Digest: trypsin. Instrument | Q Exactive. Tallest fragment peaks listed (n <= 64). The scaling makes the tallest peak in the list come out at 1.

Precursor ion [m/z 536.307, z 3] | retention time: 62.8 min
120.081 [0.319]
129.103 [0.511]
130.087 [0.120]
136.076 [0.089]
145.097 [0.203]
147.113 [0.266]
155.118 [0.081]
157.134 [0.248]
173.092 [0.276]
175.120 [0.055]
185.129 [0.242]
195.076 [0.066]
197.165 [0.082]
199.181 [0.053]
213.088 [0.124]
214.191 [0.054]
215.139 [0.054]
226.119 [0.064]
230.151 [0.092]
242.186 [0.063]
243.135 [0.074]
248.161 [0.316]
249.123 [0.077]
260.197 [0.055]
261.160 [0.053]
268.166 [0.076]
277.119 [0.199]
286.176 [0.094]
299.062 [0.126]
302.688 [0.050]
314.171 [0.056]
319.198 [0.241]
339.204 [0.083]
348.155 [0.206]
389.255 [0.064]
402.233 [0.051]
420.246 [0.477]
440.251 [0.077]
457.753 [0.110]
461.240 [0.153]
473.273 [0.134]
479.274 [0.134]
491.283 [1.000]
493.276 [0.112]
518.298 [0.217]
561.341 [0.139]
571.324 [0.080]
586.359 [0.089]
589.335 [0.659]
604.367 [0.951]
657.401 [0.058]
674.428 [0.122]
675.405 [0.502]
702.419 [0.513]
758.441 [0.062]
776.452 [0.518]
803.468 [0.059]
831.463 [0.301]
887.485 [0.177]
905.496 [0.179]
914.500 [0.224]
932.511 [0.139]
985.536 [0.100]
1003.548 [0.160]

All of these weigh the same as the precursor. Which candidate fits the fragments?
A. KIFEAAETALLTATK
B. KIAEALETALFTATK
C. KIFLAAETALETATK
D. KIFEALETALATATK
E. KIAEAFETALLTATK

Candidate D, KIFEALETALATATK. Matching b and y ions: 8 for A, 6 for B, 7 for C, 18 for D and 5 for E.

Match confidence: 0.99
Fragment matches:
120.081  immonium F
129.103  y1-H2O
130.087  y1-NH3
145.097  internal TA-CO
147.113  y1
157.134  internal AL-CO
173.092  internal TA
185.129  internal AL
214.191  a2
215.139  internal LE-CO
230.151  y2-H2O
242.186  b2
243.135  internal LE
248.161  y2
249.123  internal FE-CO
261.160  internal IF
268.166  internal TAL-H2O
277.119  internal FE
286.176  internal TAL
302.688  y6^2
314.171  internal EAL
319.198  y3
348.155  internal FEA
389.255  b3
402.233  y4-H2O
420.246  y4
457.753  b8-H2O^2
461.240  internal IFEA
473.273  y5-H2O
491.283  y5
493.276  b9-H2O^2
518.298  b4
561.341  a5
571.324  b5-H2O
586.359  y6-H2O
589.335  b5
604.367  y6
674.428  a6
675.405  y7
702.419  b6
758.441  y8-H2O
776.452  y8
803.468  a7
831.463  b7
887.485  y9-H2O
905.496  y9
914.500  b8-H2O
932.511  b8
985.536  b9-H2O
1003.548  b9